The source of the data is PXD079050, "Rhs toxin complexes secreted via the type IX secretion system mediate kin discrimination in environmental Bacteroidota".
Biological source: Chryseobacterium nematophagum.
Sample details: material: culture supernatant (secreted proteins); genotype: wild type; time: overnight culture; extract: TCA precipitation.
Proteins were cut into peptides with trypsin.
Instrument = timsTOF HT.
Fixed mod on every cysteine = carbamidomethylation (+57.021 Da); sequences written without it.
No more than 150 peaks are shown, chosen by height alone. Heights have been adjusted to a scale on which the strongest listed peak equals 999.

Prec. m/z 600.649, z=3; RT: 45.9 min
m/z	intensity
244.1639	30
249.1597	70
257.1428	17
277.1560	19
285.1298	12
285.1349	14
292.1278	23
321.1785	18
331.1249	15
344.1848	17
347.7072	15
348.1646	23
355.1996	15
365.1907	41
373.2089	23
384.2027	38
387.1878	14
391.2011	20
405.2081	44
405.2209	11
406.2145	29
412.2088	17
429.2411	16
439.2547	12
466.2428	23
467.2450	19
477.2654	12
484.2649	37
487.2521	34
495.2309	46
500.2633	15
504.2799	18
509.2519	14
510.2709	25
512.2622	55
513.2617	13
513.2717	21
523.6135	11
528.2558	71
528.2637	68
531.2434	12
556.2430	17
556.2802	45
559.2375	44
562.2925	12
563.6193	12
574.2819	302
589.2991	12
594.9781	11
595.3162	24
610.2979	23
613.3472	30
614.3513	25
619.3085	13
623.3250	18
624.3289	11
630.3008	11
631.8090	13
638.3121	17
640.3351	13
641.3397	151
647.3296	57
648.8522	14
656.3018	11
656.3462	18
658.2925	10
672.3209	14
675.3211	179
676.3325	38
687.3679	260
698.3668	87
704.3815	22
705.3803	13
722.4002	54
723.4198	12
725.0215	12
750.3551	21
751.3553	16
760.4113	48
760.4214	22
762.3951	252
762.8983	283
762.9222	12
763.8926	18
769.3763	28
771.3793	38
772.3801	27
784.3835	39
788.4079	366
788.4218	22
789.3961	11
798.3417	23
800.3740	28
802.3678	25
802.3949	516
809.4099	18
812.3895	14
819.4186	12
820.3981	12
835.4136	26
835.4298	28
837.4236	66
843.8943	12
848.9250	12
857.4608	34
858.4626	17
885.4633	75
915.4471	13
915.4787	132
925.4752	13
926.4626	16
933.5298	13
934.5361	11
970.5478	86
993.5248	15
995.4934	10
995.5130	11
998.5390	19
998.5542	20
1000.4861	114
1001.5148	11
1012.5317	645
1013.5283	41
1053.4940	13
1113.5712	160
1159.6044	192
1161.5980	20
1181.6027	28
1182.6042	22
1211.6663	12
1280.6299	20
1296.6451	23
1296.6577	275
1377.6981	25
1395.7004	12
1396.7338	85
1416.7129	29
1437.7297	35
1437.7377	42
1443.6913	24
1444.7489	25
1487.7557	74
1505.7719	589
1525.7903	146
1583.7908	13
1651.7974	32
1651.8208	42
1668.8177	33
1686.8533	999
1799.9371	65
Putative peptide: IYQVHFPIDISNQ[Deamidated]PK
ID confidence: very likely
Could also be: IYQVHFPIDISN[Deamidated]QPK - long shot
Molecular formula: C84H126N20O24
Monoisotopic mass: 1798.9254 Da
Share of listed intensity explained: 72%
Cleavages seen: 13 of 14
Taxon: Chryseobacterium nematophagum
Stretches of unproven order: P14-K15
Annotation (best match): y2 = 244.1639, y3 = 373.2089, y4 = 487.2521, y5 = 574.2819, y6 = 687.3679, y6(2+) = 344.1848, y7 = 802.3949, y8 = 915.4787, y9 = 1012.5317, y10 = 1159.6044, y11 = 1296.6577, y12(2+) = 698.3668, y13(2+) = 762.3951, y14 = 1686.8533, b2 = 277.1560, b3 = 405.2081, b4 = 504.2799, b5 = 641.3397, b5(2+) = 321.1785, b6 = 788.4079, b7 = 885.4633, b8 = 998.5390, b9 = 1113.5712, y3-18 = 355.1996, y5-18 = 556.2802, y7-18 = 784.3835, y9-17 = 995.5130, y12-18 = 1377.6981, y13-18 = 1505.7719, y14-18 = 1668.8177, y14-17(2+) = 835.4136, b5-18 = 623.3250, b6-17 = 771.3793, a2 = 249.1597, a5 = 613.3472, a6 = 760.4113, a7 = 857.4608, a8 = 970.5478, p-17(3+) = 594.9781, p = 1799.9371, HF internal = 285.1349, YQ internal = 292.1278, SNQ[Deamidated] internal = 331.1249, QVH internal = 365.1907, VHF internal = 384.2027, PIDI internal = 439.2547, QVHF internal = 512.2622, YQVH internal = 528.2558, QVHF internal 13C = 513.2617, b5-18 13C = 624.3289, y13(2+) 13C = 762.8983, b6-17 13C = 772.3801, a7 13C = 858.4626, y9 13C = 1013.5283